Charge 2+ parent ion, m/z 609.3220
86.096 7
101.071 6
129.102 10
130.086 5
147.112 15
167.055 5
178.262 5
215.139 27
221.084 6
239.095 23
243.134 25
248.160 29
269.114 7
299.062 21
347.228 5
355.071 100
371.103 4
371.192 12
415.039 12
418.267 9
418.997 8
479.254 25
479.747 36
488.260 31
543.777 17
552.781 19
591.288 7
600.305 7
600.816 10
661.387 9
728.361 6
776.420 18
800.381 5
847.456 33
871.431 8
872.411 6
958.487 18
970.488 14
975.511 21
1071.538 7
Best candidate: LEQADKDAVTK
How sure: 0.99
Elemental formula: C51H88N14O20
Order not shown by the fragments: K6-D7
Ions assigned:
| m/z | ion |
|---|---|
| 86.096 | immonium L/I |
| 101.071 | immonium Q |
| 129.102 | y1-H2O |
| 130.086 | y1-NH3 |
| 147.112 | y1 |
| 215.139 | a2 |
| 243.134 | b2 |
| 248.160 | y2 |
| 347.228 | y3 |
| 371.192 | b3 |
| 418.267 | y4 |
| 479.254 | y9-H2O^2+ |
| 479.747 | y9-NH3^2+ |
| 488.260 | y9^2+ |
| 543.777 | y10-H2O^2+ |
| 552.781 | y10^2+ |
| 600.816 | precursor-NH3^2+ |
| 661.387 | y6 |
| 776.420 | y7 |
| 800.381 | b7 |
| 847.456 | y8 |
| 871.431 | b8 |
| 958.487 | y9-NH3 |
| 970.488 | b9 |
| 975.511 | y9 |
| 1071.538 | b10 |

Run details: Yeast (Saccharomyces cerevisiae) strains expressing HA-tagged Tom40 or a Tom40-18 variant were compared with a pdr5-deletion strain carrying the empty p426-ADH vector, four replicates each. The design likely probes proteins associated with the mitochondrial outer membrane translocase Tom40. Sample conditions: organism: Saccharomyces cerevisiae. Digestion protease: trypsin. Fragmentation = HCD.